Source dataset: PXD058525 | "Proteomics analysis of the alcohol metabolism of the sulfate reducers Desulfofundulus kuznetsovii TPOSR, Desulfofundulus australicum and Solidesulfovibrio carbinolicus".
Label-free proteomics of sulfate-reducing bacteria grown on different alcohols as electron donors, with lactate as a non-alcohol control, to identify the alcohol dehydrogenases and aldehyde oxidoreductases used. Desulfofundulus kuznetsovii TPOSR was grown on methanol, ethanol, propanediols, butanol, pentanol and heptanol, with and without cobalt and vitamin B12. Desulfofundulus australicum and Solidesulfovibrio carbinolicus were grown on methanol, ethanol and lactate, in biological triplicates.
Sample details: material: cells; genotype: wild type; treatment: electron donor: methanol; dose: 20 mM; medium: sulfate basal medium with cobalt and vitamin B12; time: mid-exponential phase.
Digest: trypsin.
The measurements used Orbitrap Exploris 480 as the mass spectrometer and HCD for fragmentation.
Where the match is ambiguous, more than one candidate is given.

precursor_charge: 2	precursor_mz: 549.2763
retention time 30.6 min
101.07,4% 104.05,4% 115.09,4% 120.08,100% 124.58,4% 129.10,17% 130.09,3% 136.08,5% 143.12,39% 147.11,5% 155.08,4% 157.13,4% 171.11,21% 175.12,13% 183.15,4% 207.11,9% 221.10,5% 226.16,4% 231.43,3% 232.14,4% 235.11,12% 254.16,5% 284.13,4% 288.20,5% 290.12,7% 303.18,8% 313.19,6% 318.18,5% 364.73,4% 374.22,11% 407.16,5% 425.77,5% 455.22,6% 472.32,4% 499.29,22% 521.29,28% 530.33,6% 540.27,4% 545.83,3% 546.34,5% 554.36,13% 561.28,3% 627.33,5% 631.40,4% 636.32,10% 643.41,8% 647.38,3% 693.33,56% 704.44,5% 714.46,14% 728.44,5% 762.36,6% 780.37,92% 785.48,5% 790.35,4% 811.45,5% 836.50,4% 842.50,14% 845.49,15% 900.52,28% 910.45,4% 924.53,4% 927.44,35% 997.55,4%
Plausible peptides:
1. GLFSGDFAAGR [0.99]
Modified residues: none
Theoretical neutral mass: 1096.5302 Da
Explained intensity: 61%
Cleavages seen: 9 of 10
Observed mass: 1096.538 Da
Order not fixed by the main ion series: G1-L2
Peaks accounted for: 120.08 -> imm. F; 780.37 -> y8; 693.33 -> y7; 143.12 -> a2; 927.44 -> y9; 521.29 -> y5; 171.11 -> b2; 175.12 -> y1; 235.11 -> internal FS; 374.22 -> y4; 636.32 -> y6; 207.11 -> internal FS-CO; 303.18 -> y3; 762.36 -> y8-H2O; 455.22 -> y9-H2O 2+; 318.18 -> b3; 540.27 -> precursor-H2O 2+; 232.14 -> y2
Probable second peptide in the scan: TPGEALLELR [z=2] - 288.20 -> y2; 530.33 -> y4; 643.41 -> y5; 714.46 -> y6; 900.52 -> y8